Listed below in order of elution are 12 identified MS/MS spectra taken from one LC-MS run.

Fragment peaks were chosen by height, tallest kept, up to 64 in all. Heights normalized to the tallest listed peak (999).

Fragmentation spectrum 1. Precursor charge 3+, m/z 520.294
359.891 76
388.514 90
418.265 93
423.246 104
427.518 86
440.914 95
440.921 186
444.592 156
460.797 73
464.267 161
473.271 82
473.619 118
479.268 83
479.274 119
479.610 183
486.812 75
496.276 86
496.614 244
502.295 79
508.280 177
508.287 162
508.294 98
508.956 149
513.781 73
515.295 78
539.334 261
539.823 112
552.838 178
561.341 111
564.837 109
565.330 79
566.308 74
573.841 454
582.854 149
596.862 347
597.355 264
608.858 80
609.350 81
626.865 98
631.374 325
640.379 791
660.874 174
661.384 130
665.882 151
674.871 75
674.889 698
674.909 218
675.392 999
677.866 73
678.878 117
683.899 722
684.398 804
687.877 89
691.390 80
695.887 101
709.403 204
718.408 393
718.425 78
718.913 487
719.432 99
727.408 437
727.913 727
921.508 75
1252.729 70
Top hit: TTPKPKRAAVAASSSS
Chance of being right: 0.90
Peak identities:
y12 2+	566.308
y14 2+	678.878
b11 2+	561.341
b12 2+	596.862
b13 2+	640.379
b14 2+	683.899
b15 2+	727.408
b5-NH3	508.280
b11-NH3 2+	552.838
b13-H2O 2+	631.374
b14-H2O 2+	674.889
b15-H2O 2+	718.408
b14-H2O 2+ M+1	675.392
b14 2+ M+1	684.398
b15-H2O 2+ M+1	718.913
b15 2+ M+1	727.913

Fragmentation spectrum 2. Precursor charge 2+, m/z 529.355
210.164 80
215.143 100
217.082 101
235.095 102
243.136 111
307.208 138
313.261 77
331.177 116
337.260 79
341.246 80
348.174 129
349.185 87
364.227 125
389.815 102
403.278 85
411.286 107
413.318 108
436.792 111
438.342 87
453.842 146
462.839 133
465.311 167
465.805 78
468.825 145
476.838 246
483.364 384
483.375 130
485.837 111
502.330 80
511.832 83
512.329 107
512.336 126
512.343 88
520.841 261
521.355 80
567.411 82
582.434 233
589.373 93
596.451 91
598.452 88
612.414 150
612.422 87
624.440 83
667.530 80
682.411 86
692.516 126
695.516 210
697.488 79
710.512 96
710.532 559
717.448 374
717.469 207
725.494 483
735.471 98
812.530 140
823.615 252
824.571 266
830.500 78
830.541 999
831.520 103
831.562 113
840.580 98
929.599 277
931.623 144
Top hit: KVIKKILES
Chance of being right: 0.99
Peak identities:
y2	235.095
y3	348.174
y6	717.448
y7	830.541
y8	929.599
y8 2+	465.311
b6	710.532
b7	823.615
b8 2+	476.838
y2-H2O	217.082
y7-H2O	812.530
b2-H2O	210.164
b6-H2O	692.516
a3	313.261
parent-NH3 2+	520.841
internal-IKKI	483.364

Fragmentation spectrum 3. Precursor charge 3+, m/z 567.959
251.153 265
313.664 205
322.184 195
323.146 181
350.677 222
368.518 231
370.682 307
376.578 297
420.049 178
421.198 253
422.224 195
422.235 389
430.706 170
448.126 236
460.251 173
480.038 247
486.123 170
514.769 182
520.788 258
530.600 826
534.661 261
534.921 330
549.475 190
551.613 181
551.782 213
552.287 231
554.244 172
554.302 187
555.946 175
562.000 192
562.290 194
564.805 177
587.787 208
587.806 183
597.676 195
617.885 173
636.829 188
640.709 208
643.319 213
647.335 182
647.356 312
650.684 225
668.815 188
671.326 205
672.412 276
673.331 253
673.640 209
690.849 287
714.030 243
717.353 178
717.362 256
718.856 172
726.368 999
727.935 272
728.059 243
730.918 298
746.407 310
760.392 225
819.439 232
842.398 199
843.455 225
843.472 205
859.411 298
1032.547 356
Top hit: LHAPDHSTPVEETLR
Chance of being right: 0.90
Peak identities:
y5	647.335
y6	746.407
y7	843.455
y7 2+	422.235
y12 2+	690.849
y13 2+	726.368
b2	251.153
b3	322.184
b6	671.326
b8	859.411
y13-H2O 2+	717.353
b7-H2O 2+	370.682
b8-H2O 2+	421.198
parent-NH3 3+	562.290

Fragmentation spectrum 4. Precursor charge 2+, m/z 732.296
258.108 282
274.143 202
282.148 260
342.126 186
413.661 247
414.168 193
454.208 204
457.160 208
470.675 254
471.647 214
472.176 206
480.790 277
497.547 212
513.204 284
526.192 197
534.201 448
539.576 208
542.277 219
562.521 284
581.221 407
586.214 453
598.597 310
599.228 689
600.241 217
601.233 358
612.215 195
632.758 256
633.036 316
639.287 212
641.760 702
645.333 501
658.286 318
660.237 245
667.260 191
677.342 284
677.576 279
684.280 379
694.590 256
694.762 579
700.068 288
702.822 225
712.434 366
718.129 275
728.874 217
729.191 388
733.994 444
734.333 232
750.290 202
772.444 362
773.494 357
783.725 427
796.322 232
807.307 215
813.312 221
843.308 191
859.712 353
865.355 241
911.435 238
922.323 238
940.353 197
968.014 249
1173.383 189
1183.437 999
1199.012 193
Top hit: QEDPEPEDENVY
Chance of being right: 0.90
Peak identities:
y7	865.355
b2	258.108
b5	599.228
b8	940.353
b10	1183.437
y6-H2O	750.290
b5-H2O	581.221
b7-H2O	807.307

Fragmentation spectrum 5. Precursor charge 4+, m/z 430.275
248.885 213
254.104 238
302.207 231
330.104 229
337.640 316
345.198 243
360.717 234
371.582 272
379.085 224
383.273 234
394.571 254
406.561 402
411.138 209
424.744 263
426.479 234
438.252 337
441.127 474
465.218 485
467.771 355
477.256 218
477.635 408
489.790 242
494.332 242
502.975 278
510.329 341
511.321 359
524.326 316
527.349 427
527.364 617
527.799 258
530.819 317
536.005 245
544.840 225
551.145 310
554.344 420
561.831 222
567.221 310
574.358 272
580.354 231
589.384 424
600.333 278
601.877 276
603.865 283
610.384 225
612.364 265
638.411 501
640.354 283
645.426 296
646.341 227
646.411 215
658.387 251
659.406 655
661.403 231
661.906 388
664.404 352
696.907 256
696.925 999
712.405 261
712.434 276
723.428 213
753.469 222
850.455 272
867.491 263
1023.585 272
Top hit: IVIAAKTTQKHPKLLG
Chance of being right: 0.99
Peak identities:
y3	302.207
y5	527.349
y6	664.404
y9 2+	511.321
y10 2+	561.831
y12 2+	661.403
y13 2+	696.925
y14 2+	753.469
y5-NH3	510.329

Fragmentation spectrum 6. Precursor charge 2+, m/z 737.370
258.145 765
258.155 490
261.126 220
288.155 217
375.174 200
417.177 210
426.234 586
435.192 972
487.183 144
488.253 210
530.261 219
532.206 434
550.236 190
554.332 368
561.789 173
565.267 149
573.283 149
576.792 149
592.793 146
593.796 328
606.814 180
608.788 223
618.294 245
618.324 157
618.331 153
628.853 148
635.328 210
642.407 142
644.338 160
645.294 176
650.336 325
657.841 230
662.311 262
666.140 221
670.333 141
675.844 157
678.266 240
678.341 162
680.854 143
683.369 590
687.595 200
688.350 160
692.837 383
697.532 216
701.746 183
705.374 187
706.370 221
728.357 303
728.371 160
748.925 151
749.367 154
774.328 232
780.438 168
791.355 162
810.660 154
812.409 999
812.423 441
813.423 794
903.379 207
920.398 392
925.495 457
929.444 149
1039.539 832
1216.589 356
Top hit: SSLM(ox)NLEEKPAPAA
Chance of being right: 0.99
Peak identities:
y3	258.145
y5	426.234
y6	554.332
y7	683.369
y8	812.409
y9	925.495
y10	1039.539
y11 2+	593.796
y12 2+	650.336
b3	288.155
b4	435.192
b6	662.311
b7	791.355
b8	920.398
b10 2+	573.283
b11	1216.589
b11 2+	608.788
b13 2+	692.837
y11-CH4SO 2+	561.789
y12-CH4SO 2+	618.331
b4-H2O	417.177
b5-NH3	532.206
b6-NH3	645.294
b7-NH3	774.328
b8-NH3	903.379
parent-H2O 2+	728.357
internal-LM(ox)	261.126
internal-LM(ox)NL	488.253

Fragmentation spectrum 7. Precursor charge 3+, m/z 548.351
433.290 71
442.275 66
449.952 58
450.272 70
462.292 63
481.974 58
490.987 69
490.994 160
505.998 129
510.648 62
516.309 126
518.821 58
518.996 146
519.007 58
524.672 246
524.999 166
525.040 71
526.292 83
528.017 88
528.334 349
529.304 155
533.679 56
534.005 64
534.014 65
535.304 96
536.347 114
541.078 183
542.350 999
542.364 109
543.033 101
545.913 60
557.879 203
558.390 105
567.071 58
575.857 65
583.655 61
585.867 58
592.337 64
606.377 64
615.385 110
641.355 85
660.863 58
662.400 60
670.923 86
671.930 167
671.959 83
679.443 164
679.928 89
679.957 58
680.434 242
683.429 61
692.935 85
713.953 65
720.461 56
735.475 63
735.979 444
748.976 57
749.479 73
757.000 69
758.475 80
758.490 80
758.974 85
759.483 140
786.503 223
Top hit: ATLKDITRRLKSIK
Chance of being right: 0.99
Peak identities:
y9 2+	557.879
y10 2+	615.385
y11 2+	679.443
y12 2+	735.979
y12 3+	490.994
y13 2+	786.503
y13 3+	524.672
b5	529.304
b8 2+	450.272
b9 2+	528.334
b13 2+	748.976
y10-H2O 2+	606.377
y11-NH3 2+	670.923
b10-H2O 2+	575.857
b12-H2O 2+	683.429
parent-H2O 3+	542.350
b13 2+ M+1	749.479

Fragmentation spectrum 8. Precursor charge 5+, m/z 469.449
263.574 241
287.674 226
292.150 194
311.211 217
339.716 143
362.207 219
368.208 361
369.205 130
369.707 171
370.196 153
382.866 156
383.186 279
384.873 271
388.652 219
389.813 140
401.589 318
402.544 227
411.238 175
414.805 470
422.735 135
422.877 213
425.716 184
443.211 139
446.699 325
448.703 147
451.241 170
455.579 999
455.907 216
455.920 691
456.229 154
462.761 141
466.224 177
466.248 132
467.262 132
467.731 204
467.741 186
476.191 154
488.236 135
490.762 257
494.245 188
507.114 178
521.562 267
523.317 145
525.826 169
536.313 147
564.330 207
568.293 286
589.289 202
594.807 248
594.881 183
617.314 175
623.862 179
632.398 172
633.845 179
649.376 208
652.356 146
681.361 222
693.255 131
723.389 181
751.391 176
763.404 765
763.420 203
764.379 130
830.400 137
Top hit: TMRYKALDPRNPHNDRFVL
Chance of being right: 0.90
Peak identities:
y5	649.376
y6	763.404
y11 3+	455.579
y16 3+	652.356
b6	751.391

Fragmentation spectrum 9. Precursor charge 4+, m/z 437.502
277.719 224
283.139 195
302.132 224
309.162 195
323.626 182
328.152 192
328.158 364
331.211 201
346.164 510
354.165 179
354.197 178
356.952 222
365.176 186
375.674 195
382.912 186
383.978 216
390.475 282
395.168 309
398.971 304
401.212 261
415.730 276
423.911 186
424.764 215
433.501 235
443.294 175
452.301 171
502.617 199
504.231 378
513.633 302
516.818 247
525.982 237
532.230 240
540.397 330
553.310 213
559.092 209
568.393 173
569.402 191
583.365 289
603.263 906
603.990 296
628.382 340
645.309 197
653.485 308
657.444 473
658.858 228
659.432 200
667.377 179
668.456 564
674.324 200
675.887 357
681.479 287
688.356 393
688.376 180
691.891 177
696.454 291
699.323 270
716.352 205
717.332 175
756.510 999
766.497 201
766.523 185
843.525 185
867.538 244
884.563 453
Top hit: AHHEQLFQVARKLLG
Chance of being right: 0.99
Peak identities:
y6	657.444
y7	756.510
y8	884.563
y13 3+	513.633
b3	346.164
b5	603.263
b5 2+	302.132
b6	716.352
y8-NH3	867.538
y11-NH3 2+	628.382
b3-H2O	328.152
b6-NH3	699.323
a6	688.356
internal-HEQ	395.168
internal-HHEQ	532.230

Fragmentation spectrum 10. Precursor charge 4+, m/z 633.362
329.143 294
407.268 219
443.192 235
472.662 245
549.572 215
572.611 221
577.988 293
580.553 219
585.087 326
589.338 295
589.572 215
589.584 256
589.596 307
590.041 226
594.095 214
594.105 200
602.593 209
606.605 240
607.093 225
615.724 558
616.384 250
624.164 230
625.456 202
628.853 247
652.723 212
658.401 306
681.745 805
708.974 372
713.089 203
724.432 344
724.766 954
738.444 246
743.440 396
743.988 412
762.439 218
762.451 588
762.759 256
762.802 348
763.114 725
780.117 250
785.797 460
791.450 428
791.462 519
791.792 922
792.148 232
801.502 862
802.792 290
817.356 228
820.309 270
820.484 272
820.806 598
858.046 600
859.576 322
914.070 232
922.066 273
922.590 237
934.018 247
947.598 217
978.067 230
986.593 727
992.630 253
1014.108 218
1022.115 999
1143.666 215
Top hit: ASSGGQAEQLDALVKKDKVVVFLK
Chance of being right: 0.99
Peak identities:
y3	407.268
y8	947.598
y13 2+	743.988
y14 2+	801.502
y15 2+	858.046
y16 2+	922.066
y17 2+	986.593
y18 2+	1022.115
y18 3+	681.745
y19 3+	724.432
y20 3+	743.440
y21 3+	762.451
y22 3+	791.462
y17-NH3 2+	978.067
parent-H2O 4+	628.853
internal-QAE	329.143
y22 3+ M+1	791.792

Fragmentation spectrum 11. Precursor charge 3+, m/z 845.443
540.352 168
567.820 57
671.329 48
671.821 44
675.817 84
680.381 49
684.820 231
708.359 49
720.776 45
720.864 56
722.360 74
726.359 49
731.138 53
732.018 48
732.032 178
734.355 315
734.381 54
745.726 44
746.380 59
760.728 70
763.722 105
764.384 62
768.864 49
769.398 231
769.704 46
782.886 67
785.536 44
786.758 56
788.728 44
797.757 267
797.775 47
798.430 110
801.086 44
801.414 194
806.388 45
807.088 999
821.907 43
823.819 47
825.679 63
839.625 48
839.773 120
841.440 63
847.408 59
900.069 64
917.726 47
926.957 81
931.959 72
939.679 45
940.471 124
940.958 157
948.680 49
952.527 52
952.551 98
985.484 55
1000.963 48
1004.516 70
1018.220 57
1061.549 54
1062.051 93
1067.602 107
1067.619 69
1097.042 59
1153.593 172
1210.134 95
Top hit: ALRNYEYYASHVPESVKNALIP
Chance of being right: 0.90
Peak identities:
y10	1067.602
y19 3+	732.032
b11 2+	684.820
b12 2+	734.355
b13 2+	782.886
b14 2+	847.408
b16 2+	940.471
b17 2+	1004.516
b18 2+	1061.549
b19 2+	1097.042
b20 2+	1153.593
b21 2+	1210.134
y9-H2O	952.551
b11-H2O 2+	675.817
b16-NH3 2+	931.959
parent-NH3 3+	839.773
b18 2+ M+1	1062.051

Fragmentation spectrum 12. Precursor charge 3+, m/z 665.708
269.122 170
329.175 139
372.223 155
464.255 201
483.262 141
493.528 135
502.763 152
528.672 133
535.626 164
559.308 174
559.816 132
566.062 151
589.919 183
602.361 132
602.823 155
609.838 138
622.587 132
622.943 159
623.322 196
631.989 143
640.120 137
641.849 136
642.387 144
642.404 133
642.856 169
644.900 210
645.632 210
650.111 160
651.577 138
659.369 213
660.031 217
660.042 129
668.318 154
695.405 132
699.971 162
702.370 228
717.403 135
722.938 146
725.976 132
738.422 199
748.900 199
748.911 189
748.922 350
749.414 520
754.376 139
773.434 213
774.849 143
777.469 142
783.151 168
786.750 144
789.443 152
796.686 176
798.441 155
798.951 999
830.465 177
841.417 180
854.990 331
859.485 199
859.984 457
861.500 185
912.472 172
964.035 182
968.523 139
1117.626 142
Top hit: ATNLVTLPNSRGEHLLLF
Chance of being right: 0.90
Peak identities:
y5	642.404
y11 2+	641.849
y13 2+	748.911
y14 2+	798.441
y15 2+	854.990
y14-H2O 2+	789.443
b3-H2O	269.122
b7-H2O	695.405
parent-NH3 3+	660.031

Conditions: Origin (species): Mus musculus. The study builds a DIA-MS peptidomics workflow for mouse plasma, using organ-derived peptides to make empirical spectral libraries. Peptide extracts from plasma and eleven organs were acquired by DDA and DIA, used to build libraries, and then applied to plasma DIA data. Endogenous peptide extraction from mouse plasma (6 µL equivalent) and organs (400 µg equivalent); timsTOF HT LC-MS with DDA and DIA acquisition; some liver DDA runs compare precursor charge ranges 1-5 and 2-5. Experimental condition: material: liver; extract: endogenous peptide extract. The spectra come from peptides that were not subjected to protease digestion. Instrument | timsTOF HT.